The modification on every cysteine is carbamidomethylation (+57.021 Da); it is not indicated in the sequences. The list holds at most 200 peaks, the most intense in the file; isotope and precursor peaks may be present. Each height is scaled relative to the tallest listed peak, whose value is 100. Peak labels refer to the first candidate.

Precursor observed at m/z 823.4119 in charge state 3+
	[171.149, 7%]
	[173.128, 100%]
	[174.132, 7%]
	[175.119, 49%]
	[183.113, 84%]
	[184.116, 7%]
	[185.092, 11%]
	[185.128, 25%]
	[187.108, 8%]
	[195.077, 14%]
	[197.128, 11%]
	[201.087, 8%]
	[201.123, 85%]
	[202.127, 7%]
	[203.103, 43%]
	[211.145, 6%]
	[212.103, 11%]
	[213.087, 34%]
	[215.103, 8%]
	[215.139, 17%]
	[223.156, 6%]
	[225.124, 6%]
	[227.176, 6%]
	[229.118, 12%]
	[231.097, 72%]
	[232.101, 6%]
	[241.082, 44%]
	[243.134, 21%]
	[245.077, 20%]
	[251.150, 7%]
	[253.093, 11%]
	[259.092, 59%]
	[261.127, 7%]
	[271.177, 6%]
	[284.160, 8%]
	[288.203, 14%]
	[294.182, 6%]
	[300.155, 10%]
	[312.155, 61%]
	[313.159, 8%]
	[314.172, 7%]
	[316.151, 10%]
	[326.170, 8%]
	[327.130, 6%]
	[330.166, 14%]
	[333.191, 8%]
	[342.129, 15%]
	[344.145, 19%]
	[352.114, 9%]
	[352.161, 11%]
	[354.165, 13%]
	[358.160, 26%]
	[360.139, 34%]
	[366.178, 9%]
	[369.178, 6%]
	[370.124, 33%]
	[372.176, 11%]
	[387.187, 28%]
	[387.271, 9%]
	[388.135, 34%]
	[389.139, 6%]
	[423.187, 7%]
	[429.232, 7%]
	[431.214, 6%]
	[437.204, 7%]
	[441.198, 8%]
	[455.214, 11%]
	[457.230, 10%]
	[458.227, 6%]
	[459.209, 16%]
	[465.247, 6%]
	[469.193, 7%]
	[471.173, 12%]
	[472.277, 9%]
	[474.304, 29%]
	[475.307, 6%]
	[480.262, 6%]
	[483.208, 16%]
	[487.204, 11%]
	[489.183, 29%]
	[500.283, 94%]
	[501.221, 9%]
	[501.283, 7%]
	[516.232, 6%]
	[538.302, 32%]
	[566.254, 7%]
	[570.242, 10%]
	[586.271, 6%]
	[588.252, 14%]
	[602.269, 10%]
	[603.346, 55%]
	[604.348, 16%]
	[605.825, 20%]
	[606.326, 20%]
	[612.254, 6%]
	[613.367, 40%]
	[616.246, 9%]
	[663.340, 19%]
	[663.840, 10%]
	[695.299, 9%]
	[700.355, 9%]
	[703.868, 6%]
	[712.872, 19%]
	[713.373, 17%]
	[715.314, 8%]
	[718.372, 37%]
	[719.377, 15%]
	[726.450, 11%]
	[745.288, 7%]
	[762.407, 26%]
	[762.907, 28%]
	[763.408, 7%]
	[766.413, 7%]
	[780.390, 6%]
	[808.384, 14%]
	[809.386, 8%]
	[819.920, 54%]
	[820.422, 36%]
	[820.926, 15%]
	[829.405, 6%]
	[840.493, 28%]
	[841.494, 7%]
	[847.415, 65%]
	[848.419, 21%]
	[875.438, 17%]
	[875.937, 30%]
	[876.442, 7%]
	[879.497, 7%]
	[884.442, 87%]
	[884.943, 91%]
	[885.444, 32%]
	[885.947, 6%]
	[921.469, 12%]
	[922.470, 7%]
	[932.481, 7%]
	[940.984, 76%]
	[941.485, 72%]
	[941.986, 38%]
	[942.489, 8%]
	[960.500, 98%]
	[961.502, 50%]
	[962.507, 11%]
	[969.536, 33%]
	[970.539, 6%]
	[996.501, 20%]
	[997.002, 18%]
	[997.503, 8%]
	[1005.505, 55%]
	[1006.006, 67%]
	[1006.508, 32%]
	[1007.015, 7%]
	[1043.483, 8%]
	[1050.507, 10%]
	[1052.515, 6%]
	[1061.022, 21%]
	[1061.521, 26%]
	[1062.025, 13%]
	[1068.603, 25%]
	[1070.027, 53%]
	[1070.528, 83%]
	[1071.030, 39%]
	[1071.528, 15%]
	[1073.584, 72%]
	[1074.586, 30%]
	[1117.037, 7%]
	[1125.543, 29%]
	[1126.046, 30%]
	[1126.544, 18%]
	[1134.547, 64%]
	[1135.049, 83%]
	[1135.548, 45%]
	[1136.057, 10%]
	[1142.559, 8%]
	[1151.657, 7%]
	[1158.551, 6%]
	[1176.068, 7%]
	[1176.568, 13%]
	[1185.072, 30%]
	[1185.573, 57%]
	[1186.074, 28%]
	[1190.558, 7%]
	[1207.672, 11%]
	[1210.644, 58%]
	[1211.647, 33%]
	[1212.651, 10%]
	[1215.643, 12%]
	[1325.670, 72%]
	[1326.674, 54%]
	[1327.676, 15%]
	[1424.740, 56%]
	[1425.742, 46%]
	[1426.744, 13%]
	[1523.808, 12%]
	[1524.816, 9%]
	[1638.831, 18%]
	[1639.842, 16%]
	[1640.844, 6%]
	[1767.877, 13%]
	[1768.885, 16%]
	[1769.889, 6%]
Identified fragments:
175.12 → y1
288.20 → y2
387.27 → y3
474.30 → y4
603.35 → y5
718.37 → y6
847.42 → y7
960.50 → y8
1073.58 → y9
1210.64 → y10
605.83 → y10 2+
1325.67 → y11
663.34 → y11 2+
1424.74 → y12
712.87 → y12 2+
1523.81 → y13
762.41 → y13 2+
1638.83 → y14
819.92 → y14 2+
1767.88 → y15
884.44 → y15 2+
940.98 → y16 2+
1005.51 → y17 2+
1070.03 → y18 2+
1134.55 → y19 2+
1185.07 → y20 2+
201.12 → b2
330.17 → b3
459.21 → b4
588.25 → b5
271.18 → y2-NH3
829.41 → y7-H2O
703.87 → y12-H2O 2+
875.44 → y15-H2O 2+
996.50 → y17-H2O 2+
1061.02 → y18-H2O 2+
1176.07 → y20-H2O 2+
1176.57 → y20-NH3 2+
183.11 → b2-H2O
312.16 → b3-H2O
441.20 → b4-H2O
570.24 → b5-H2O
173.13 → a2
431.21 → a4
187.11 → int SV
203.10 → int TE-CO
213.09 → int TE-H2O
215.10 → int DV
215.14 → int EI-CO
223.16 → int HL-CO
225.12 → int EI-H2O
227.18 → int LL
231.10 → int TE
241.08 → int EE-H2O
243.13 → int EI
245.08 → int ED
251.15 → int HL
253.09 → int DH
259.09 → int EE
314.17 → int DVV
316.15 → int Q[Deamidated]SV
342.13 → int TEE-H2O
344.15 → int EDV
352.16 → int VDH
354.17 → int EEI-H2O
358.16 → int IED
360.14 → int TEE
366.18 → int DHL
370.12 → int EEE-H2O
372.18 → int EEI
388.14 → int EEE
429.23 → int Q[Deamidated]SVI
457.23 → int IEDV
465.25 → int VDHL
487.20 → int EIED
489.18 → int TEEE
501.22 → int EEEI
174.13 → a2 13C
184.12 → b2-H2O 13C
202.13 → b2 13C
232.10 → int TE 13C
313.16 → b3-H2O 13C
389.14 → int EEE 13C
475.31 → y4 13C
604.35 → y5 13C
606.33 → y10 2+ 13C
663.84 → y11 2+ 13C
713.37 → y12 2+ 13C
719.38 → y6 13C
762.91 → y13 2+ 13C
763.41 → y13 2+ 13C2
820.42 → y14 2+ 13C
820.93 → y14 2+ 13C2
848.42 → y7 13C
875.94 → y15-H2O 2+ 13C
876.44 → y15-H2O 2+ 13C2
884.94 → y15 2+ 13C
885.44 → y15 2+ 13C2
885.95 → y15 2+ 13C3
941.49 → y16 2+ 13C
941.99 → y16 2+ 13C2
942.49 → y16 2+ 13C3
961.50 → y8 13C
962.51 → y8 13C2
997.00 → y17-H2O 2+ 13C
997.50 → y17-H2O 2+ 13C2
1006.01 → y17 2+ 13C
1006.51 → y17 2+ 13C2
1007.02 → y17 2+ 13C3
1061.52 → y18-H2O 2+ 13C
1062.03 → y18-H2O 2+ 13C2
1070.53 → y18 2+ 13C
1071.03 → y18 2+ 13C2
1071.53 → y18 2+ 13C3
1074.59 → y9 13C
1135.05 → y19 2+ 13C
1135.55 → y19 2+ 13C2
1136.06 → y19 2+ 13C3
1185.57 → y20 2+ 13C
1186.07 → y20 2+ 13C2
1211.65 → y10 13C
1212.65 → y10 13C2
1326.67 → y11 13C
1327.68 → y11 13C2
1425.74 → y12 13C
1426.74 → y12 13C2
1524.82 → y13 13C
1639.84 → y14 13C
1640.84 → y14 13C2
1768.89 → y15 13C
1769.89 → y15 13C2
Candidate: VTEEEIEDVVDHLLEDQ[Deamidated]SVIR
Estimated confidence: 0.99
Theoretical neutral mass: 2467.1966 Da
Precursor error: +7.0 ppm
Explained intensity: 81%
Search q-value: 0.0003
From protein: Trigger factor (tig, B5Y8Q5)
Organism: Coprothermobacter proteolyticus
Measured neutral mass: 2467.214 Da
Residues whose order the peaks leave open: none

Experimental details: Recorded for this sample: organism: SEM1b microbial consortium (Ruminiclostridium thermocellum, Coprothermobacter proteolyticus, Methanothermobacter thermautotrophicus and others); material: cells from culture; medium: spruce cellulose medium; time: 23 h. For digestion, trypsin was used. Spectra were recorded on Q Exactive using HCD fragmentation.